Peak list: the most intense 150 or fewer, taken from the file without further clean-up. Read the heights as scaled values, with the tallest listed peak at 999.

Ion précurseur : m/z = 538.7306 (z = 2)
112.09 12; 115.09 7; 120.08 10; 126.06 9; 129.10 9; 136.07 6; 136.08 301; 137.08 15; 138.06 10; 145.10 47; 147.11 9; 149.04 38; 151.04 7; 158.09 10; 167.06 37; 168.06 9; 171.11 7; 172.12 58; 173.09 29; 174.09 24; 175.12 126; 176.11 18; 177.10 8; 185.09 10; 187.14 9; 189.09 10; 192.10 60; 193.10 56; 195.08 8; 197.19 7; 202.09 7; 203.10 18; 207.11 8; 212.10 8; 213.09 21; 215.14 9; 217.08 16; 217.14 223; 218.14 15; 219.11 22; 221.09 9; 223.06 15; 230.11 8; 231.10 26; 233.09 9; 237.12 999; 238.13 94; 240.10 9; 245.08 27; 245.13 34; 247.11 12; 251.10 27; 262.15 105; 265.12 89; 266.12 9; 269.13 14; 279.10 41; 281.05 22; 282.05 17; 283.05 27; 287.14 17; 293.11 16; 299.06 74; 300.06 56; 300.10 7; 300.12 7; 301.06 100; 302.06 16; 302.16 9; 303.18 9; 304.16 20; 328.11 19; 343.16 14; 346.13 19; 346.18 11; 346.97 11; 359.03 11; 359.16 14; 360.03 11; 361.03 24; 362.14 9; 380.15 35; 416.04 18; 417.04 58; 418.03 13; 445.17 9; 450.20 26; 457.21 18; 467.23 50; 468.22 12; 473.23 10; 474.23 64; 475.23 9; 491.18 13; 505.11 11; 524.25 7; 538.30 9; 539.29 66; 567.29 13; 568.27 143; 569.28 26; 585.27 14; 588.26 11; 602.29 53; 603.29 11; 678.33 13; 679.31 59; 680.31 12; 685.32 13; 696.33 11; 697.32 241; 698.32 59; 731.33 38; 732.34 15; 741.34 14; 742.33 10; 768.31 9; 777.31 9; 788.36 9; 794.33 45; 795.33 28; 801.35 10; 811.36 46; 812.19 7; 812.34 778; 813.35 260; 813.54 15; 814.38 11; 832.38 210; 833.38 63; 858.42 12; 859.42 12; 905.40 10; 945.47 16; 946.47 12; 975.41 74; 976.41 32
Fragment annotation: 175.12 (y1 +R); 304.16 (y2 +Q(deam)); 467.23 (y3 +Y); 568.27 (y4 +T); 697.32 (y5 +E); 812.34 (y6 +D); 975.41 (y7 +Y); 265.12 (b2 +TY); 380.15 (b3 +D); 158.09 (y1-NH3); 287.14 (y2-NH3); 450.20 (y3-NH3); 679.31 (y5-H2O); 794.33 (y6-H2O); 247.11 (b2-H2O); 362.14 (b3-H2O); 491.18 (b4-H2O); 237.12 (a2); 203.10 (int ET-CO); 213.09 (int ET-H2O); 217.08 (int DE-CO); 231.10 (int ET); 245.08 (int DE); 251.10 (int YD-CO); 279.10 (int YD); 293.11 (int YQ(deam)); 328.11 (int DET-H2O); 346.13 (int DET); 112.09 (immonium R-NH3); 136.08 (immonium Y); 137.08 (immonium Y iso1); 238.13 (a2 iso1); 266.12 (b2 iso1); 569.28 (y4 iso1); 680.31 (y5-H2O iso1); 698.32 (y5 iso1); 795.33 (y6-H2O iso1); 813.35 (y6 iso1); 976.41 (y7 iso1)
Sequences that fit:
#1 TYDETYQ(deam)R (confidence 99%)
Molecular formula: C46H65N11O19
Calculated monoisotopic mass: 1075.4458 Da
Mass error: +0.8 ppm
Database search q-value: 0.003
From protein: Protein phosphatase 1 regulatory subunit 12A (PPP1R12A, O14974)
Residues: 761-768
Measured neutral mass: 1075.447 Da
Residues the ladder does not order: none

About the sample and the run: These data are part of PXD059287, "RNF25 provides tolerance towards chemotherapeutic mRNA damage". The sample originates from Homo sapiens. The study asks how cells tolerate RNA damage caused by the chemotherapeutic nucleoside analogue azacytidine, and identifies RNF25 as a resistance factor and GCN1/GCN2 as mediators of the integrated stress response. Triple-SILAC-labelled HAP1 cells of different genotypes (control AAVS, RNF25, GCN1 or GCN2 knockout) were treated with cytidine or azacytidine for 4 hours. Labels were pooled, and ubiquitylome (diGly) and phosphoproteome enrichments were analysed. Recorded for this sample: strain: HAP1; material: cells; dose: 5 µM; time: 4 hours; extract: diGly (ubiquitin remnant) peptide enrichment. Peptides were produced with trypsin as the protease. Fragmentation was carried out by HCD, with Q Exactive Plus as the instrument.